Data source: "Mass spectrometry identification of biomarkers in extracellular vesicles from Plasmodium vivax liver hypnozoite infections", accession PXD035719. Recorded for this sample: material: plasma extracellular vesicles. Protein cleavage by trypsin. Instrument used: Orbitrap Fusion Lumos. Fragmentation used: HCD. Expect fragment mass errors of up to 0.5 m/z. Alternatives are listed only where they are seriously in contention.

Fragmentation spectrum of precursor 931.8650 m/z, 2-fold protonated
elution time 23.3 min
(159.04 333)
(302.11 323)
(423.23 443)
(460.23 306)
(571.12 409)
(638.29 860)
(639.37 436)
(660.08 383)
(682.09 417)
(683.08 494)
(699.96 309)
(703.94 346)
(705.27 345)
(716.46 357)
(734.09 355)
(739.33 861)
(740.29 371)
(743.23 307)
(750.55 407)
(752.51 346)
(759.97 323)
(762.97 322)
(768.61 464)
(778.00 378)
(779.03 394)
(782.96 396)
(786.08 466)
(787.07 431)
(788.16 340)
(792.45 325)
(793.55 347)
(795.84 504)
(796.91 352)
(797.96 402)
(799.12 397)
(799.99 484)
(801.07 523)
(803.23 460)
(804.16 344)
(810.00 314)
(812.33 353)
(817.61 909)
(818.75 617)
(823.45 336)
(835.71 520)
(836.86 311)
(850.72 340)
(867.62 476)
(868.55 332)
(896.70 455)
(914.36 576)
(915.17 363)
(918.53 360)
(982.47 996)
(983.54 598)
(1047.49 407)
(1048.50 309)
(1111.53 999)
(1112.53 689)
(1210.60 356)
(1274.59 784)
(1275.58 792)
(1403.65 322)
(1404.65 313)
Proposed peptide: ASEGDEYEDQTSQM[+15.9949]EK (confident, 99%)
Mass error: -0.3 ppm | Explained intensity: 33% | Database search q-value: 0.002 | Residues the ladder does not order: A1-S2, E3-G4, D9-Q10, S12-Q13, M14-K16
Matched peaks:
(159.04 333) "b2"
(302.11 323) "unassigned"
(423.23 443) "y3"
(460.23 306) "b5"
(571.12 409) "unassigned"
(638.29 860) "y5"
(639.37 436) "y5 13C"
(660.08 383) "unassigned"
(682.09 417) "unassigned"
(683.08 494) "unassigned"
(699.96 309) "unassigned"
(703.94 346) "unassigned"
(705.27 345) "unassigned"
(716.46 357) "unassigned"
(734.09 355) "unassigned"
(739.33 861) "y6"
(740.29 371) "y6 13C"
(743.23 307) "unassigned"
(750.55 407) "unassigned"
(752.51 346) "unassigned"
(759.97 323) "y12^2+"
(762.97 322) "unassigned"
(768.61 464) "unassigned"
(778.00 378) "unassigned"
(779.03 394) "unassigned"
(782.96 396) "unassigned"
(786.08 466) "unassigned"
(787.07 431) "unassigned"
(788.16 340) "unassigned"
(792.45 325) "unassigned"
(793.55 347) "unassigned"
(795.84 504) "unassigned"
(796.91 352) "unassigned"
(797.96 402) "unassigned"
(799.12 397) "unassigned"
(799.99 484) "unassigned"
(801.07 523) "unassigned"
(803.23 460) "unassigned"
(804.16 344) "unassigned"
(810.00 314) "unassigned"
(812.33 353) "unassigned"
(817.61 909) "unassigned"
(818.75 617) "unassigned"
(823.45 336) "unassigned"
(835.71 520) "unassigned"
(836.86 311) "unassigned"
(850.72 340) "unassigned"
(867.62 476) "unassigned"
(868.55 332) "unassigned"
(896.70 455) "unassigned"
(914.36 576) "unassigned"
(915.17 363) "unassigned"
(918.53 360) "unassigned"
(982.47 996) "y8"
(983.54 598) "y8 13C"
(1047.49 407) "unassigned"
(1048.50 309) "unassigned"
(1111.53 999) "y9"
(1112.53 689) "y9 13C"
(1210.60 356) "unassigned"
(1274.59 784) "y10"
(1275.58 792) "y10 13C"
(1403.65 322) "y11"
(1404.65 313) "y11 13C"